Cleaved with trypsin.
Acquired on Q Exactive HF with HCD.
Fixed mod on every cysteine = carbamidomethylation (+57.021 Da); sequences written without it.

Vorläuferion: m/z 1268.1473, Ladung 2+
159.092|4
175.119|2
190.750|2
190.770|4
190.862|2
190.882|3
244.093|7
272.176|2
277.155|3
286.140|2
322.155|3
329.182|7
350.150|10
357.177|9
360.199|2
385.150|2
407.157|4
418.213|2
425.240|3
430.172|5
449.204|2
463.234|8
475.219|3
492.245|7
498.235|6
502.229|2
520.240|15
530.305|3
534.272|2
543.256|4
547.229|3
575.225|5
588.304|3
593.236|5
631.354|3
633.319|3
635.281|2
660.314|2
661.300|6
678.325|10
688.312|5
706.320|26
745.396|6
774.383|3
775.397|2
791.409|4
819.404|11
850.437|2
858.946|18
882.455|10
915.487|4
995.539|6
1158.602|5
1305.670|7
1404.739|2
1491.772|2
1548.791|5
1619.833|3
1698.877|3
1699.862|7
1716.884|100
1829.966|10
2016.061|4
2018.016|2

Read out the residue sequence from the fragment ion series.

The 2+ precursor ion, m/z 1268.1473, has neutral mass 2534.280 Da.

y series read C-terminus first; origin at water plus a proton (19.018):
y1 175.119: +156.101 = R
y3 360.199: +185.080 = a mass that would fit A + N, or G + Q
y5 530.305: +170.106 = a mass that would fit A + V, or G + L/I
y6 631.354: +101.049 = T
y7 745.396: +114.042 = N
y8 882.455: +137.059 = H
y9 995.539: +113.084 = L/I
y10 1158.602: +163.063 = Y
y11 1305.670: +147.068 = F
y12 1404.739: +99.069 = V
y13 1491.772: +87.033 = S
y14 1548.791: +57.019 = G
y15 1619.833: +71.042 = A
y16 1716.884: +97.051 = P
y17 1829.966: +113.082 = L/I
y18 2016.061: +186.095 = W
Between the last y ion and the whole peptide (MH+): 519.23 = unidentified residues

b-ion ladder, read starting at the N-terminus, from a single proton (1.007):
b? 244.093: +243.086 = a mass that would fit D + Q, or E + N, or G + W
b? 357.177: +113.084 = L/I
b? 520.240: +163.063 = Y
b? 706.320: +186.080 = W
b? 819.404: +113.084 = L/I

Reading, N- to C-terminus: [243.086]LYWLPAGSVFYLHNT[170.106][185.080]R (unresolved stretches are given as masses). L = Leu or Ile.

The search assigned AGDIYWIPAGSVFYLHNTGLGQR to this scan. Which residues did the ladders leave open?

243.086 Da is AGD, whose residues add up to 243.086.
170.106 Da is GL, whose residues add up to 170.106.
185.080 Da is GQ, whose residues add up to 185.080.
Peptide mass: 2534.271 Da (calculated).

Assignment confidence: 99%
Identified fragments: {"y16+": 1716.884, "b6+": 706.320, "y16++": 858.946, "b5+": 520.240, "b7+": 819.404, "internal YW": 350.150, "y8+": 882.455, "y17+": 1829.966, "a6+": 678.325, "b4+": 357.177, "internal IYW": 463.234, "y16-NH3+": 1699.862, "a4+": 329.182, "a5+": 492.245, "b3+": 244.093, "y11+": 1305.670, "y7+": 745.396, "y9+": 995.539, "b6-H2O+": 688.312, "y14+": 1548.791, "y10+": 1158.602, "imm(W)": 159.092, "y18+": 2016.061, "a7+": 791.409, "y17++": 915.487, "y15+": 1619.833, "y6+": 631.354, "y16-H2O+": 1698.877, "internal IY": 277.155, "y5+": 530.305, "internal YW-CO": 322.155, "y13+": 1491.772, "y12+": 1404.739, "y1+": 175.119, "b5-H2O+": 502.229, "y3+": 360.199, "y16-NH3++": 850.437, "internal GDIY": 449.204, "internal GDI": 286.140}